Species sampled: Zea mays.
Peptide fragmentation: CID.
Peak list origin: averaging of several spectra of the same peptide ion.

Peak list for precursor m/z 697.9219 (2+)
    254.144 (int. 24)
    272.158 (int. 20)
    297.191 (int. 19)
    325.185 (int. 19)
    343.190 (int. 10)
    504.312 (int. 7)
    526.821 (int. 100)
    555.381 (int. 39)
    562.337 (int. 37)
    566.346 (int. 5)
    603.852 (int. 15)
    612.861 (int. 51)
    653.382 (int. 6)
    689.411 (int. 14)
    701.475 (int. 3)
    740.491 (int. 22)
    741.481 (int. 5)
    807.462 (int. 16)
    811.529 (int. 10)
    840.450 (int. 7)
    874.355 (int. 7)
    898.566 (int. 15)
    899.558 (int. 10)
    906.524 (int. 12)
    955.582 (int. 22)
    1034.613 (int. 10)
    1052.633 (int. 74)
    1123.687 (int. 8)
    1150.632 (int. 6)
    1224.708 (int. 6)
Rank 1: AVTAPGSAGKPLVVK (99%)
PTMs: none
Chemical formula: C63H111N17O18
Monoisotopic mass: 1393.8293 Da
Cleavages seen: 8 of 14
Annotated peaks: 555.381 -> y(5), 740.491 -> y(7), 811.529 -> y(8), 898.566 -> y(9), 955.582 -> y(10), 1052.633 -> y(11), 526.821 -> y(11)^2, 1123.687 -> y(12), 562.337 -> y(12)^2, 1224.708 -> y(13), 612.861 -> y(13)^2, 272.158 -> b(3), 343.190 -> b(4), 840.450 -> b(10), 1034.613 -> y(11)-H2O, 603.852 -> y(13)-H2O^2, 653.382 -> y(14)-H2O^2, 254.144 -> b(3)-H2O, 325.185 -> b(4)-H2O, 689.411 -> precursor-NH3^2, 899.558 -> y(9) iso1